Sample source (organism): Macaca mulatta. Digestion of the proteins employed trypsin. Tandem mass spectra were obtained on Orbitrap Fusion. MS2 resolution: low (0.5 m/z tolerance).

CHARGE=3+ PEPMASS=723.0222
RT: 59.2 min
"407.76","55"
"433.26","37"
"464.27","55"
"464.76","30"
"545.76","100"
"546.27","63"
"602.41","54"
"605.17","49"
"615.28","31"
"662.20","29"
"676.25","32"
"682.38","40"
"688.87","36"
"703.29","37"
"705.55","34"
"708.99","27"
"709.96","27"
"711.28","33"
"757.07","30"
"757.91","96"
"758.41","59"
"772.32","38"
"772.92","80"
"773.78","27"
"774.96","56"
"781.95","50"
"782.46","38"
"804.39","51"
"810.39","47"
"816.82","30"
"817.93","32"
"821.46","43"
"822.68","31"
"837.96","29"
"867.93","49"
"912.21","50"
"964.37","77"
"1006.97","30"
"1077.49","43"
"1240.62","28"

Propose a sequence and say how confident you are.
(+304.21)-LSDHGLYLC(+57.02)QAGDGSNR
Confidence: 0.99

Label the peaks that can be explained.
407.76 -> b5^2, 433.26 -> y4, 464.27 -> b6^2, 602.41 -> b8^2 or b3-H2O, 605.17 -> y6, 676.25 -> y7, 682.38 -> b9^2, 781.95 -> b11^2, 804.39 -> y8, 810.39 -> b12^2, 867.93 -> b13^2, 964.37 -> y9, 1077.49 -> y10, 1240.62 -> y11

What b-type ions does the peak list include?
b5, b6, b9, b11, b12 and b13.

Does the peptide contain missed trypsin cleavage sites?
No, none.

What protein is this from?
Polymeric immunoglobulin receptor (PIGR, F6WY82), residues 212 to 228.

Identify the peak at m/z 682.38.
m/z: 682.38 | Ion: b9^2 | Description: the first 9 residues (LSDHGLYLC), charge 2+